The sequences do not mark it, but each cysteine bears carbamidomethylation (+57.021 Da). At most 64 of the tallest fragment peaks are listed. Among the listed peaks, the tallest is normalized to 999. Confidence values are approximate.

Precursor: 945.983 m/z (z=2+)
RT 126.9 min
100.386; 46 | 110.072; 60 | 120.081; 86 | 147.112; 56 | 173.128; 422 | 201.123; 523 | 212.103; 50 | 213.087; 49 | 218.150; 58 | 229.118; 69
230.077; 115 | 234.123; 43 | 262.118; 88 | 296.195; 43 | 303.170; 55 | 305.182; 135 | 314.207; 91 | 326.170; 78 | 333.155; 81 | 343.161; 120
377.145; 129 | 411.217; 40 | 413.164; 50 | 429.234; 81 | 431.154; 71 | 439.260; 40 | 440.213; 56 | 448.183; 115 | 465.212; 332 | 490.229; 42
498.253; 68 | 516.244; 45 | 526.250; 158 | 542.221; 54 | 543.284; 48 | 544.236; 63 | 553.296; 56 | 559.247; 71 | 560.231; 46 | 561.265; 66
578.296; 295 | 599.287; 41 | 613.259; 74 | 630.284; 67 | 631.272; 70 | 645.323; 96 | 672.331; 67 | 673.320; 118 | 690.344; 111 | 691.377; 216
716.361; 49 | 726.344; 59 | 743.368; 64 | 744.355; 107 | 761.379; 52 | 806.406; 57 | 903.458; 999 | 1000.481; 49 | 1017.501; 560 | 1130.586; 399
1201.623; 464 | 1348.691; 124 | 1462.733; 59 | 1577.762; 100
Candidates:
1) SLIDNFALNPDILCSAK (confident, 99%)
Modifications: only the fixed ones
Elemental formula: C83H135N21O27S
Intensity explained: 85%
Protein: Telomere-associated protein RIF1 (Rif1, Q6PR54)
Location: 299-315
Peak labels: 120.081 -> immonium F | 147.112 -> y1+ | 173.128 -> a2+ | 201.123 -> b2+ | 212.103 -> internal NP | 213.087 -> internal PD | 218.150 -> y2+ | 229.118 -> internal ID | 230.077 -> internal DN | 234.123 -> internal NF-CO | 262.118 -> internal NF | 296.195 -> b3-H2O+ | 305.182 -> y3+ | 314.207 -> b3+ | 326.170 -> internal PDI | 333.155 -> internal NFA | 343.161 -> internal IDN | 377.145 -> internal DNF | 429.234 -> b4+ | 440.213 -> internal LNPD | 448.183 -> y4-NH3+ | 465.212 -> y4+ | 490.229 -> internal IDNF | 526.250 -> b5-NH3+ | 561.265 -> y5-NH3+ | 578.296 -> y5+ | 599.287 -> internal PDILC | 672.331 -> b6-H2O+ | 673.320 -> b6-NH3+ | 690.344 -> b6+ | 691.377 -> y6+ | 743.368 -> b7-H2O+ | 744.355 -> b7-NH3+ | 761.379 -> b7+ | 806.406 -> y7+ | 903.458 -> y8+ | 1000.481 -> y9-NH3+ | 1017.501 -> y9+ | 1130.586 -> y10+ | 1201.623 -> y11+ | 1348.691 -> y12+ | 1462.733 -> y13+ | 1577.762 -> y14+

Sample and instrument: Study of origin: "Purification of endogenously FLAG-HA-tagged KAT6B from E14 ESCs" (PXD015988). The material is from Mus musculus. Digestion of the proteins employed trypsin. MS instrument: Orbitrap Fusion Lumos | fragmentation: HCD.